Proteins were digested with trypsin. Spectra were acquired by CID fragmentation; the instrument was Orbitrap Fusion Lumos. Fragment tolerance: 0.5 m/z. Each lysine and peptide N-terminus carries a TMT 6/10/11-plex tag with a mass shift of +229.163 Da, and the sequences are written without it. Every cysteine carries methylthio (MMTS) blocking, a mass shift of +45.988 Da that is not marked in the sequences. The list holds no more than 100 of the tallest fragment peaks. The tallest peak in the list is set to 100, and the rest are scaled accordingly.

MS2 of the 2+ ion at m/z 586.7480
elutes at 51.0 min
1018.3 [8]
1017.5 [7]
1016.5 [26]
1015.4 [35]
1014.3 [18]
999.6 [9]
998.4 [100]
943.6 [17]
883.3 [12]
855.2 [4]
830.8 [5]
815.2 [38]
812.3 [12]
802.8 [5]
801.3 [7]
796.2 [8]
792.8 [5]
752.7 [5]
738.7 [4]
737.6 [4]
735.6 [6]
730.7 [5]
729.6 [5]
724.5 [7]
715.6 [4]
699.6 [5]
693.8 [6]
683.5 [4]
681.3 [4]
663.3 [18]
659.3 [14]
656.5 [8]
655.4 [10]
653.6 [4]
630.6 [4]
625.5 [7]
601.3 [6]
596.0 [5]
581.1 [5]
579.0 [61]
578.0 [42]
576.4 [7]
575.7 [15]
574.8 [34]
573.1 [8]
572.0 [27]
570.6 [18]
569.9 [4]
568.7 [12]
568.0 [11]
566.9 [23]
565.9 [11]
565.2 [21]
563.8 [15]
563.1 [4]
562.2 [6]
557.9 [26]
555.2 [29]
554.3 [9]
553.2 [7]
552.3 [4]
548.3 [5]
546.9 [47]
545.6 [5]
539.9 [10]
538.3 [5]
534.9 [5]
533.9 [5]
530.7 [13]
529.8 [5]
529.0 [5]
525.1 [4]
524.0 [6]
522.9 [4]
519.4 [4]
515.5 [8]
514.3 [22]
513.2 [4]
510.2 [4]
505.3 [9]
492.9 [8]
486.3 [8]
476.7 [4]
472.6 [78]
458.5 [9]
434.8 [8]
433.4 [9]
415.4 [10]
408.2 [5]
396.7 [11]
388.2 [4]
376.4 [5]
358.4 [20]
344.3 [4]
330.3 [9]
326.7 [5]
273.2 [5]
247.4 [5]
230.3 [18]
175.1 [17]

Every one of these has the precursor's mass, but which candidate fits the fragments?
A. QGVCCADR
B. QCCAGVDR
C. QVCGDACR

Option: A; peptide: QGVCCADR. Matched b and y fragment ions: 13 for A, 7 for B and 8 for C.

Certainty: 0.98
Ion assignments:
175.1,y1
273.2,y2-NH3
330.3,y5++ or a1
358.4,b1
486.3,a3
510.2,y4
514.3,b3
578.0,prec-H2O++
659.3,y5
663.3,b4
812.3,b5
815.2,y7
883.3,b6
998.4,b7
999.6,b7 13C